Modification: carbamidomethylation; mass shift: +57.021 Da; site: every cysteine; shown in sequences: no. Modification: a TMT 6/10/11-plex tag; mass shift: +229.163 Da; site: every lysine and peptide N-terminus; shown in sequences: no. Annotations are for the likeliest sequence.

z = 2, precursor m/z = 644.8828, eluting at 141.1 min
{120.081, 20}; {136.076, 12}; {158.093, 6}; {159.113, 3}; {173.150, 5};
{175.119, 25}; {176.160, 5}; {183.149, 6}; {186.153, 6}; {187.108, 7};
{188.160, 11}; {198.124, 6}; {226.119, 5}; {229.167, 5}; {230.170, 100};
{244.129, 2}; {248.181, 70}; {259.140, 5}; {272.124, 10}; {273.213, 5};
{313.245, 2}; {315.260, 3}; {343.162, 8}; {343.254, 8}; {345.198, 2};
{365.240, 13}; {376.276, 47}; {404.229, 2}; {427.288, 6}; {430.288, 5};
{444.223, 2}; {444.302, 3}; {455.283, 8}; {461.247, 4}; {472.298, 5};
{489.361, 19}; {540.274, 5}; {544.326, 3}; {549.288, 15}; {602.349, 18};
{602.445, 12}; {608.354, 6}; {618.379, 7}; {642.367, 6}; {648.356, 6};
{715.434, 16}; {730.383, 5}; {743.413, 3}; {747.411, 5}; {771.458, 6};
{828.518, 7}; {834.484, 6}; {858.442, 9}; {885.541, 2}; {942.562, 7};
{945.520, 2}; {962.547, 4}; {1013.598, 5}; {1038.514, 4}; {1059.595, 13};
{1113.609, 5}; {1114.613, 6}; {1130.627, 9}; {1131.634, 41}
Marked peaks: 175.119 -> y1; 404.229 -> y4; 461.247 -> y5; 834.484 -> y8; 962.547 -> y9; 455.283 -> b2; 602.349 -> b3; 715.434 -> b4; 828.518 -> b5; 885.541 -> b6; 942.562 -> b7; 1013.598 -> b8; 158.093 -> y1-NH3; 259.140 -> y2-NH3; 444.223 -> y5-NH3; 945.520 -> y9-NH3; 427.288 -> a2; 120.081 -> imm(F); 230.170 -> whole tag
Ranking:
  PQFIIGGATR: 0.99
Elemental formula: C56[13C]4H98N15[15N]O15; Precursor mass error: +0.6 ppm; Intensity explained: 36%; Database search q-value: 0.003; Protein's organism: Homo sapiens; Specificity: one end was not made by the enzyme

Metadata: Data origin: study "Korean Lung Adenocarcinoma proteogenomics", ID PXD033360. The biological source of the sample is Homo sapiens. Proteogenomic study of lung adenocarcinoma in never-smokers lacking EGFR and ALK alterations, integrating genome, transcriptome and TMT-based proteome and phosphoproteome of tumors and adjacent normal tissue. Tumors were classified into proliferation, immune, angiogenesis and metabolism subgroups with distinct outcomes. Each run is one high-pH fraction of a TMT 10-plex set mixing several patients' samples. Sample conditions: material: lung tissue; clinical group: never-smoker lung adenocarcinoma without EGFR or ALK alteration; extract: tryptic peptides, high-pH reversed-phase fraction, global proteome; fraction: 23. Proteins were cut into peptides with trypsin. Precursors were fragmented using HCD; instrument: Q Exactive.